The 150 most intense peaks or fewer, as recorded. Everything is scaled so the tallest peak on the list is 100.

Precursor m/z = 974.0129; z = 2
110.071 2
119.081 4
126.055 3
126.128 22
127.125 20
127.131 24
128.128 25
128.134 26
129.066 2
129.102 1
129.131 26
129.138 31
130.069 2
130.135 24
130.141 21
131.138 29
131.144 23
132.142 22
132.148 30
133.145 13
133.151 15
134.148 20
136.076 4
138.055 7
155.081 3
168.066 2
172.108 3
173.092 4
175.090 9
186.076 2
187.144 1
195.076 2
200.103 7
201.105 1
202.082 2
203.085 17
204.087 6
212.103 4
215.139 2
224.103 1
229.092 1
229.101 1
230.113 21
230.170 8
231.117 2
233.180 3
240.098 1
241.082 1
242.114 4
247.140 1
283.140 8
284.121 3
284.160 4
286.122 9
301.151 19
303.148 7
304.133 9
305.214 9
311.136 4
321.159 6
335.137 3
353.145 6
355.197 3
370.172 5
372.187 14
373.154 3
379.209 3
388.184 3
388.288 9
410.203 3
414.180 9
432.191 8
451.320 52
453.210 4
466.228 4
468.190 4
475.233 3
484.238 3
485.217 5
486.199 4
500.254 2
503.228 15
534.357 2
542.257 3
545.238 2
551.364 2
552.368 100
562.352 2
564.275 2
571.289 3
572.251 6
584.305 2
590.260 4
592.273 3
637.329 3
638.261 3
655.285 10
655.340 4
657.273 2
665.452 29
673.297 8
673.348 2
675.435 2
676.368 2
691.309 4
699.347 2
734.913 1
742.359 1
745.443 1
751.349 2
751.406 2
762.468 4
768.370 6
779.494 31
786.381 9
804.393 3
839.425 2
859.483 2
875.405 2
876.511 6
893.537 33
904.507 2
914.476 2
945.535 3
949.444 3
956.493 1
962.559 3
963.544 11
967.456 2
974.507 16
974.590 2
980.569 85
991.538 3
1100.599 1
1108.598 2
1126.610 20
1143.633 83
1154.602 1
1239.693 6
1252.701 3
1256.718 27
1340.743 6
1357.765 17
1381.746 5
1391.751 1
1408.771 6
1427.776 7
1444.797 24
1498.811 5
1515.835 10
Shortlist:
1) MATQASTLYSNNITK(+304.21) (0.99)
Modified residues: a TMTpro tag on K15; Elemental formula: C77[13C]7H140N20[15N]2O28S; Precursor mass error: +0.5 ppm; Cleavages seen: 13 of 14; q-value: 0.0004; Protein match: proton-translocating NAD(P)(+) transhydrogenase (Nnt, A0A8I6A0P0); Neutral mass: 1946.011 Da; Stretches of unproven order: M1-A2
Annotation: 126.128 tag reporter, 127.125 tag reporter, 127.131 tag reporter, 128.128 tag reporter, 128.134 tag reporter, 129.131 tag reporter, 129.138 tag reporter, 130.135 tag reporter, 130.141 tag reporter, 131.138 tag reporter, 131.144 tag reporter, 132.142 tag reporter, 132.148 tag reporter, 133.145 tag reporter, 133.151 tag reporter, 134.148 tag reporter, 136.076 imm(Y), 155.081 int AT-H2O, 172.108 int QA-CO, 173.092 int AT, 175.090 a2, 187.144 int TL-CO, 200.103 int QA, 201.105 int QA isotope, 202.082 int SN, 203.085 b2, 204.087 b2 isotope, 212.103 int TQ-H2O, 215.139 int TL, 229.092 int NN, 230.113 int TQ, 231.117 int TQ isotope, 283.140 int ATQ-H2O, 286.122 b3-H2O, 301.151 int ATQ, 304.133 b3, 305.214 intact tag, 372.187 int ATQA, 388.184 int TQAS, 414.180 b4-H2O, 432.191 b4, 451.320 y1, 475.233 a5, 485.217 b5-H2O, 486.199 b5-NH3, 503.228 b5, 534.357 y2-H2O, 552.368 y2, 572.251 b6-H2O, 590.260 b6, 665.452 y3, 673.297 b7-H2O, 691.309 b7, 762.468 y4-NH3, 779.494 y4, 786.381 b8-H2O, 804.393 b8, 876.511 y5-NH3, 893.537 y5, 949.444 b9-H2O, 962.559 y6-H2O, 963.544 y6-NH3, 967.456 b9, 980.569 y6, 1126.610 y7-NH3, 1143.633 y7, 1239.693 y8-NH3, 1256.718 y8, 1340.743 y9-NH3, 1357.765 y9, 1427.776 y10-NH3, 1444.797 y10, 1498.811 y11-NH3, 1515.835 y11

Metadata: The sample was prepared from Rattus norvegicus. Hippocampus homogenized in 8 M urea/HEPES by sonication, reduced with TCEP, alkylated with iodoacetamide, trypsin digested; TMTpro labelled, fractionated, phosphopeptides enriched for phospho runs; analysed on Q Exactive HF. Recorded for this sample: material: hippocampus; time: young adult (8 weeks old at start); tmt mix: ethanol gavage and water gavage rats; fraction: 23. Proteins were proteolysed with trypsin. Spectrometer: Q Exactive HF.